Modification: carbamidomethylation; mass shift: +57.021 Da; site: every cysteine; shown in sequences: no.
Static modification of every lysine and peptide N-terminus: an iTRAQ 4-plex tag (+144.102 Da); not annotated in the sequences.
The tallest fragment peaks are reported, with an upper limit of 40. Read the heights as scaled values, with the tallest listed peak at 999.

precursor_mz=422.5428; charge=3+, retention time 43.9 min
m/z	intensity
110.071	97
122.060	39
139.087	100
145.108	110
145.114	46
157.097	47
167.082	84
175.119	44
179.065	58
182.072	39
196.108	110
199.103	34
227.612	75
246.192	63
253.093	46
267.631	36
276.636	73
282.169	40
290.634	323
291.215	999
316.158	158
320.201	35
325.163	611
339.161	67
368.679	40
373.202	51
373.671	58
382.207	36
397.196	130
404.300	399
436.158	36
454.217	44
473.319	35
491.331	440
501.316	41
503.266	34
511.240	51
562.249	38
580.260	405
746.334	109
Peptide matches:
1. HDGGS(+79.97)PSIK	confident
Elemental formula: C45[13C]6H85N14[15N]2O19P | Calculated mass: 1264.6057 Da | Precursor mass error: +0.7 ppm | Intensity explained: 62% | Bond coverage: 7 of 8 | From protein: Mediator of RNA polymerase II transcription subunit 1 (Med1, Q925J9) | Position in protein: 1399-1407 | Protein's organism: Mus musculus | Observed mass: 1264.607 Da
What each peak is: 110.071 (Imm-H), 145.108 (tag ion), 199.103 (b2²⁺), 227.612 (b3²⁺), 282.169 (b1), 290.634 (b5-H3PO4²⁺), 291.215 (y1), 339.161 (b6-H3PO4²⁺), 397.196 (b2), 404.300 (y2), 454.217 (b3), 473.319 (y3-H2O), 491.331 (y3), 511.240 (b4), 580.260 (b5-H3PO4)

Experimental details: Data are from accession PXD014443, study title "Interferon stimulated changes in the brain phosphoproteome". Sample species: Mus musculus. Sample conditions: material: primary astrocytes; extract: singly phosphorylated peptides; fraction: 2. Proteins were proteolysed with trypsin. Run on Q Exactive.